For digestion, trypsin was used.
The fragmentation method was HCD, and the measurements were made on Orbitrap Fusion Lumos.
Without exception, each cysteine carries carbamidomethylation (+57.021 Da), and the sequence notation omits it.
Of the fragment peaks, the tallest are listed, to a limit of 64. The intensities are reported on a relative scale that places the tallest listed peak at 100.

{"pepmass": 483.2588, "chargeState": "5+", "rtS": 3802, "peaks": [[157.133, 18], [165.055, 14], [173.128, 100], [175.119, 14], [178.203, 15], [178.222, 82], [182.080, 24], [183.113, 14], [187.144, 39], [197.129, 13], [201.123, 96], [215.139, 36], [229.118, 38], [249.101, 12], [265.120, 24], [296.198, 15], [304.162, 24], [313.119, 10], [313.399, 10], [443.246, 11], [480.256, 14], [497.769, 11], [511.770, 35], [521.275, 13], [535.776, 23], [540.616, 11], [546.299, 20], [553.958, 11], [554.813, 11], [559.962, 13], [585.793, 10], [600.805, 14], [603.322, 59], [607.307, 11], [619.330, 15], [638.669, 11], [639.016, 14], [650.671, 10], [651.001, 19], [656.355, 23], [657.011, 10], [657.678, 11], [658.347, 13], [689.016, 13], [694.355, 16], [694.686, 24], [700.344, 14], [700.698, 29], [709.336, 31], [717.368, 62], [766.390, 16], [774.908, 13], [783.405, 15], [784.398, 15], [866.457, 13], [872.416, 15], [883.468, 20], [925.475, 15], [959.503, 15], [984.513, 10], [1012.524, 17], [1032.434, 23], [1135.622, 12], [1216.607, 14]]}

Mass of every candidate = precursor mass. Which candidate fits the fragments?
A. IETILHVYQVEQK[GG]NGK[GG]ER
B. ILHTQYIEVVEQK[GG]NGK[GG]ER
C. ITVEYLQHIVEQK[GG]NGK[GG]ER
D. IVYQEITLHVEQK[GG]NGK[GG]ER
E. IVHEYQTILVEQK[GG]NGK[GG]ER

It's C: ITVEYLQHIVEQK[GG]NGK[GG]ER.

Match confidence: very likely
Labelled peaks:
m/z 175.119: y1+
m/z 187.144: a2+
m/z 197.129: b2-H2O+
m/z 215.139: b2+
m/z 296.198: b3-H2O+
m/z 304.162: y2+
m/z 443.246: b4+
m/z 480.256: y6++
m/z 535.776: y7-NH3++
m/z 546.299: y3+
m/z 603.322: y4+
m/z 658.347: y9++
m/z 700.344: y5-NH3+
m/z 717.368: y5+
m/z 774.908: y11-NH3++
m/z 783.405: y11++
m/z 925.475: b15-NH3++
m/z 959.503: y6+
m/z 984.513: b8+
m/z 1216.607: y8+